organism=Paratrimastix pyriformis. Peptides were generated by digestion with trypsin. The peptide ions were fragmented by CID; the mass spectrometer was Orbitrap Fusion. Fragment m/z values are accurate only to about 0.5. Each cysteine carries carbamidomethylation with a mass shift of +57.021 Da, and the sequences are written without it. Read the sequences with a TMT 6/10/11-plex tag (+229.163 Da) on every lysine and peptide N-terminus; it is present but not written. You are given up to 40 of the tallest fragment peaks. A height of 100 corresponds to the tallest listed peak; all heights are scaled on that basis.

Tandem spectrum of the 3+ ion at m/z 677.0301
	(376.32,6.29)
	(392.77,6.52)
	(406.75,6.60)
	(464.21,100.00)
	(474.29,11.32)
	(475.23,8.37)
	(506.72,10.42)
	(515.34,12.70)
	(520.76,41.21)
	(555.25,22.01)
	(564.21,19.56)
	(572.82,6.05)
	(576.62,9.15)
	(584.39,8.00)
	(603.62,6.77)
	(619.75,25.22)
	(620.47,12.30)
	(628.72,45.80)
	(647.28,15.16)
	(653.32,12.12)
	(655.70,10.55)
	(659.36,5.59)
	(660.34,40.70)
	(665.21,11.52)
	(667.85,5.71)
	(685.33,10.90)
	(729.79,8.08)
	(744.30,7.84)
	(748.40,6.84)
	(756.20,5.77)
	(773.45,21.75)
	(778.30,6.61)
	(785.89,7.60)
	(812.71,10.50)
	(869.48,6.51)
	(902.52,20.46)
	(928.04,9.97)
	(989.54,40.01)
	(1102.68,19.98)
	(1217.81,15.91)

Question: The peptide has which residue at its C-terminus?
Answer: It is arginine (R).

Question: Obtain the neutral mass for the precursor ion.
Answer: Subtract 1.00728 from the m/z and multiply the result by 3: 2028.068 Da.

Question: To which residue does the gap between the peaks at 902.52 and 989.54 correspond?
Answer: The interval measures 87.02 and matches serine (S), residue mass 87.03.

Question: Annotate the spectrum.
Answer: y_4 = 474.29, y_5 = 660.34, y_6 = 773.45, y_7 = 902.52, y_8 = 989.54, y_9 = 1102.68, b_3 = 515.34, b_5++ = 406.75, b_6++ = 464.21, b_7++ = 520.76, b_8++ = 564.21, b_9++ = 628.72, b_10++ = 685.33, b_11++ = 778.30, b_14++ = 928.04, b_8-H2O++ = 555.25, b_9-H2O++ = 619.75, b_13-H2O++ = 869.48

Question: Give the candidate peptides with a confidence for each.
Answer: TLACHDLSEIWSIVR, 0.99